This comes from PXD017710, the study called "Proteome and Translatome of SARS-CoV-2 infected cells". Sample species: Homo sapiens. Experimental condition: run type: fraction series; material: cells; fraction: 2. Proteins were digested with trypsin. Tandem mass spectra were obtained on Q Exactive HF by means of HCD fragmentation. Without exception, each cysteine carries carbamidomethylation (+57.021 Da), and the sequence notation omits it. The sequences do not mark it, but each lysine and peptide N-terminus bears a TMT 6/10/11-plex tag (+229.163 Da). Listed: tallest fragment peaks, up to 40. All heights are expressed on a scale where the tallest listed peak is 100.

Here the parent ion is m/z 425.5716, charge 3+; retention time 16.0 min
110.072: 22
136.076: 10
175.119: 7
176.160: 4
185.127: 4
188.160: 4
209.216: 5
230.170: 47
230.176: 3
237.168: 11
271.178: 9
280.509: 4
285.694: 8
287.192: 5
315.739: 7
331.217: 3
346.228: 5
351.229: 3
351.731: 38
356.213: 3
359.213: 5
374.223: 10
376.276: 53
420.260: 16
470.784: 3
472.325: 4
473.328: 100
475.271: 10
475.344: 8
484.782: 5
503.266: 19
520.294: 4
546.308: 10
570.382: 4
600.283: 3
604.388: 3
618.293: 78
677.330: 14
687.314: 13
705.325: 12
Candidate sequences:
  GSEDSPPK [confident, 99%]
Formula: C49[13C]8H93N11[15N]2O19; Calculated monoisotopic mass: 1273.6920 Da; Precursor mass error: +0.8 ppm; Bonds covered: 7 of 7; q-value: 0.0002; From protein: Phosphatidylserine synthase 1 (PTDSS1, P48651); Location: 438-445; Species: Homo sapiens; Neutral mass: 1273.693 Da
Peak identities: 230.170 [intact tag]; 237.168 [y2++]; 285.694 [y3++]; 287.192 [b1+]; 346.228 [a2+]; 356.213 [b2-H2O+]; 374.223 [b2+]; 376.276 [y1+]; 473.328 [y2+]; 475.271 [a3+]; 503.266 [b3+]; 570.382 [y3+]; 600.283 [b4-H2O+]; 618.293 [b4+]; 677.330 [a5+]; 687.314 [b5-H2O+]; 705.325 [b5+]